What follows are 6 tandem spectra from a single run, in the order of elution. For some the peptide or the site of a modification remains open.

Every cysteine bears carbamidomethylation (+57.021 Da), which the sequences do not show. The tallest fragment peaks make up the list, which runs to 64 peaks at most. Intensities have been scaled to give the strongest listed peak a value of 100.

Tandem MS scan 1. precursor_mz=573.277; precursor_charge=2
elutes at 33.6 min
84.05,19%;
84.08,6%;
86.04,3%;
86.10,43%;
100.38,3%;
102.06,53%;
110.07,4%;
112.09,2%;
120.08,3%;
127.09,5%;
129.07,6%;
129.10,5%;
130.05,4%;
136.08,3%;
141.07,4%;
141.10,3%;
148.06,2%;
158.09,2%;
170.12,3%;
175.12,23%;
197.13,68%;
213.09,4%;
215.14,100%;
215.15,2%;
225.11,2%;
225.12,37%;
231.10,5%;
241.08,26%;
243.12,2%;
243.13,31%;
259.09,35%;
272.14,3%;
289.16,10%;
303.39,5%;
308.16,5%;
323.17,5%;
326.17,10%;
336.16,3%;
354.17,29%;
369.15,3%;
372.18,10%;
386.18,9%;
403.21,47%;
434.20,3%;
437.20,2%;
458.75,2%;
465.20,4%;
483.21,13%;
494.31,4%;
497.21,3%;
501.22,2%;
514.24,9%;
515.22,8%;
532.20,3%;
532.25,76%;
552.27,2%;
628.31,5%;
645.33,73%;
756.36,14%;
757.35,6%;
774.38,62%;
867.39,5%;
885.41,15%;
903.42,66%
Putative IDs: {"ELEELENNR": "99%"}
Share of listed intensity explained: 82% | Bond coverage: 7 of 8 | Residues whose order the peaks leave open: E1-L2
Ions assigned: 175.12 y1 | 289.16 y2 | 403.21 y3 | 532.25 y4 | 645.33 y5 | 323.17 y5^2 | 774.38 y6 | 903.42 y7 | 243.13 b2 | 372.18 b3 | 501.22 b4 | 158.09 y1-NH3 | 272.14 y2-NH3 | 386.18 y3-NH3 | 514.24 y4-H2O | 515.22 y4-NH3 | 628.31 y5-NH3 | 756.36 y6-H2O | 757.35 y6-NH3 | 885.41 y7-H2O | 225.12 b2-H2O | 354.17 b3-H2O | 483.21 b4-H2O | 102.06 a1 | 215.14 a2 | 231.10 int EE-CO | 241.08 int EE-H2O | 259.09 int EE | 84.05 immonium E-H2O | 86.10 immonium L/I | 112.09 immonium R-NH3

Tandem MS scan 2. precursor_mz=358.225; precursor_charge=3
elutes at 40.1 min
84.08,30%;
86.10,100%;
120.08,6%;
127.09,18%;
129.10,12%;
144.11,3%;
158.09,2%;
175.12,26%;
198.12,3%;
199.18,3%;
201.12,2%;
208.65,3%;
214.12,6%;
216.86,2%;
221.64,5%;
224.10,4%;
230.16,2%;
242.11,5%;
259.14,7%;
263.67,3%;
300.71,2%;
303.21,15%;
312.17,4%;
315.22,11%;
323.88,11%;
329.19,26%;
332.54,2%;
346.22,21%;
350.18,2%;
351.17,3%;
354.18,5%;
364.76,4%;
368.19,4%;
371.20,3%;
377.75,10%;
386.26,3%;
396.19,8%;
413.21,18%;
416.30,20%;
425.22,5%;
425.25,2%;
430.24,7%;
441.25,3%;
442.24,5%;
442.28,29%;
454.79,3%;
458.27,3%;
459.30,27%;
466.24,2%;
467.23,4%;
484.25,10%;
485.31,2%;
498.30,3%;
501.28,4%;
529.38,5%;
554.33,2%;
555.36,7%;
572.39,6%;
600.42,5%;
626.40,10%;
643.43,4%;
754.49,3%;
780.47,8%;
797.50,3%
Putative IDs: unassigned

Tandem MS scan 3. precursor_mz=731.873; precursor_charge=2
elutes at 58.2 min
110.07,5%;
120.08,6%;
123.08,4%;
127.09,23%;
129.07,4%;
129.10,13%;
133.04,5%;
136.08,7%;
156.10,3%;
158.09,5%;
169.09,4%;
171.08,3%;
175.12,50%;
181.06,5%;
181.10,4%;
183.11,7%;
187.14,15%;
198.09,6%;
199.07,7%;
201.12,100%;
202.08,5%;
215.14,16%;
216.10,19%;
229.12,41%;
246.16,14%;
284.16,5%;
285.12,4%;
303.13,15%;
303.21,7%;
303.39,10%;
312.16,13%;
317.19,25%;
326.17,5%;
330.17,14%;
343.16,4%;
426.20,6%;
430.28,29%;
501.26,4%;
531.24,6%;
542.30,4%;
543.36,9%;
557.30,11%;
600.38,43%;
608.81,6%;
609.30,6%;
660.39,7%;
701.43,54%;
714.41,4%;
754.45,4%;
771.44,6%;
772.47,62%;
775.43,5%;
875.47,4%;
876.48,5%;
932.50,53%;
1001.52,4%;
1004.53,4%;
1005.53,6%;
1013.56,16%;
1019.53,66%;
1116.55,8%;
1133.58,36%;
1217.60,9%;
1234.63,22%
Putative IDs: {"DITNSCATGILAAR": "99%"}
Share of listed intensity explained: 80% | Bond coverage: 12 of 13 | Residues whose order the peaks leave open: D1-I2
Ions assigned: 175.12 y1 | 246.16 y2 | 317.19 y3 | 430.28 y4 | 543.36 y5 | 600.38 y6 | 701.43 y7 | 772.47 y8 | 932.50 y9 | 1019.53 y10 | 1133.58 y11 | 1234.63 y12 | 229.12 b2 | 330.17 b3 | 531.24 b5 | 1217.60 b12 | 158.09 y1-NH3 | 754.45 y8-H2O | 1001.52 y10-H2O | 501.26 y10-H2O^2 | 1116.55 y11-NH3 | 608.81 y12-H2O^2 | 609.30 y12-NH3^2 | 312.16 b3-H2O | 426.20 b4-H2O | 201.12 a2 | 187.14 int IT-CO | 198.09 int TN-H2O | 202.08 int NS | 215.14 int IT | 216.10 int TN | 285.12 int TNS-H2O | 303.13 int TNS | 133.04 immonium C(cam)

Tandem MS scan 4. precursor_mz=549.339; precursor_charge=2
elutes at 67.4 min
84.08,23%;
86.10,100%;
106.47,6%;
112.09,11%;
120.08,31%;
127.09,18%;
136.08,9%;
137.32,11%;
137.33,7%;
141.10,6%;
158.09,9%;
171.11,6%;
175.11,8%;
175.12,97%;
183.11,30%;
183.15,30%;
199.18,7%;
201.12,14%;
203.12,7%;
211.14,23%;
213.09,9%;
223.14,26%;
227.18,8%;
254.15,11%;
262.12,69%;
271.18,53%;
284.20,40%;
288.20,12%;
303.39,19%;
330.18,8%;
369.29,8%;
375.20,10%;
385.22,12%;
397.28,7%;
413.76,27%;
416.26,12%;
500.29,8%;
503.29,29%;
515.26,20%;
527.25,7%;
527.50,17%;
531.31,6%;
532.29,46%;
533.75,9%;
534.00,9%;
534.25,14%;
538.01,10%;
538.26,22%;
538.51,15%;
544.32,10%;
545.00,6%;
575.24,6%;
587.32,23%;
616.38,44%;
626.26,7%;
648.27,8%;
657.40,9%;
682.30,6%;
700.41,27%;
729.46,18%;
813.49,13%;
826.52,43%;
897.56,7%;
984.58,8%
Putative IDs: {"LSAPILSGAIR": "99%"}
Share of listed intensity explained: 48% | Bond coverage: 9 of 10 | Residues whose order the peaks leave open: G8-A9
Ions assigned: 175.12 y1 | 288.20 y2 | 416.26 y4 | 503.29 y5 | 616.38 y6 | 729.46 y7 | 826.52 y8 | 413.76 y8^2 | 897.56 y9 | 984.58 y10 | 201.12 b2 | 158.09 y1-NH3 | 271.18 y2-NH3 | 183.11 b2-H2O | 254.15 b3-H2O | 183.15 int PI-CO | 199.18 int IL-CO | 211.14 int PI | 227.18 int IL | 86.10 immonium L/I | 112.09 immonium R-NH3

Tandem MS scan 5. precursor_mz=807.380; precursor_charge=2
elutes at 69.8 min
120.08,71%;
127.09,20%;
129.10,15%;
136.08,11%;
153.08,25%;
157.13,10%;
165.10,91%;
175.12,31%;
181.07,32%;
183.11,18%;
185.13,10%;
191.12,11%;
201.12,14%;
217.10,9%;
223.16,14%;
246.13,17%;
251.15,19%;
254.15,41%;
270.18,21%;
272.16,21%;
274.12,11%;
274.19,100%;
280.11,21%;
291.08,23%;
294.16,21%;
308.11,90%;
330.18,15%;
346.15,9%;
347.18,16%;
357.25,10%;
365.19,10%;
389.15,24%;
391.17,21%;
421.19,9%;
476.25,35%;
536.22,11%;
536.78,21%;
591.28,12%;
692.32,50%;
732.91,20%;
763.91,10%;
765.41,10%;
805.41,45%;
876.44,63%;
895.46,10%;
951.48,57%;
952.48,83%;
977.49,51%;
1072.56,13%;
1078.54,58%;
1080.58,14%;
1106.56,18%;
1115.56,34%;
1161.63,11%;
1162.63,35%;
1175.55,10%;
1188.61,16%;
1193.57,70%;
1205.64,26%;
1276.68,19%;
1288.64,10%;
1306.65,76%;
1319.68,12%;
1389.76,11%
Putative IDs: {"FCLDTTAITDSDVR": "99%"}
Share of listed intensity explained: 49% | Bond coverage: 11 of 13 | Residues whose order the peaks leave open: F1-C2, S11-D12
Ions assigned: 175.12 y1 | 274.19 y2 | 476.25 y4 | 591.28 y5 | 692.32 y6 | 805.41 y7 | 876.44 y8 | 977.49 y9 | 1078.54 y10 | 1193.57 y11 | 1306.65 y12 | 308.11 b2 | 421.19 b3 | 536.22 b4 | 1175.55 y11-H2O | 1288.64 y12-H2O | 280.11 a2 | 157.13 int AI-CO | 185.13 int AI | 246.13 int CL-CO | 274.12 int CL | 389.15 int CLD | 120.08 immonium F

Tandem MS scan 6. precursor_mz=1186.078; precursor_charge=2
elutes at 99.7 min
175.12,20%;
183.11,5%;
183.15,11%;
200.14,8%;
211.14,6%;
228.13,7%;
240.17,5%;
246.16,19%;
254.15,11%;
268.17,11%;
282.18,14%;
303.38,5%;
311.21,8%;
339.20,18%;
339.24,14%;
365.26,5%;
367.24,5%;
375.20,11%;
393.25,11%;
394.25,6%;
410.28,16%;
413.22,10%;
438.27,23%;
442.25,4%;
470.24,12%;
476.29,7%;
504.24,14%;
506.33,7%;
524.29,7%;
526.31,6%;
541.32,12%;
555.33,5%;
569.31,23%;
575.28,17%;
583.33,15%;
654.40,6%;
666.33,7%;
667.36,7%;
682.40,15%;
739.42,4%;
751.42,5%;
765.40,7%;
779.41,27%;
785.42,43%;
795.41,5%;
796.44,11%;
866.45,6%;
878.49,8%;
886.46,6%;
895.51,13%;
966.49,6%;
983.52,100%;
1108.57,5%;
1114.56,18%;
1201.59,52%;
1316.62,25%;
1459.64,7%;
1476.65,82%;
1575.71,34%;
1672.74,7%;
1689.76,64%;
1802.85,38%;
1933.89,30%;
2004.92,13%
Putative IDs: {"VGPLAMLNVCDSMPTPLAEEAR": "99%"}
Share of listed intensity explained: 85% | Bond coverage: 18 of 21 | Residues whose order the peaks leave open: V1-P3, P16-L17
Ions assigned: 175.12 y1 | 246.16 y2 | 375.20 y3 | 504.24 y4 | 575.28 y5 | 785.42 y7 | 886.46 y8 | 983.52 y9 | 1114.56 y10 | 1201.59 y11 | 1316.62 y12 | 1476.65 y13 | 1575.71 y14 | 1689.76 y15 | 1802.85 y16 | 1933.89 y17 | 2004.92 y18 | 254.15 b3 | 367.24 b4 | 438.27 b5 | 569.31 b6 | 682.40 b7 | 796.44 b8 | 895.51 b9 | 966.49 y9-NH3 | 1672.74 y15-NH3 | 779.41 b8-NH3 | 878.49 b9-NH3 | 339.24 a4 | 410.28 a5 | 541.32 a6 | 654.40 a7 | 183.15 int PL-CO | 200.14 int LN-CO | 211.14 int PL | 228.13 int LN | 268.17 int GPL | 282.18 int PLA | 339.20 int GPLA | 413.22 int PLAM | 526.31 int PLAML

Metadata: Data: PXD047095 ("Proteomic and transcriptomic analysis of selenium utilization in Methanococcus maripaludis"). Sample organism: Methanococcus maripaludis. The study asks which genes and proteins of the methanogenic archaeon Methanococcus maripaludis respond to selenium supply. Five replicate cultures grown with selenite (culture 0) were serially passaged eight times in selenium-free medium (cultures 1 to 8), and the proteome and transcriptome of selenium-adequate and selenium-depleted cells were compared. Selenium sources and putative transporter mutants were further tested with a reporter strain. Experimental condition: strain: JJ (DSM 2067); genome: CP026606; material: cells; medium: McSe medium. The digesting enzyme was trypsin. How were the spectra acquired? On Q Exactive, using HCD.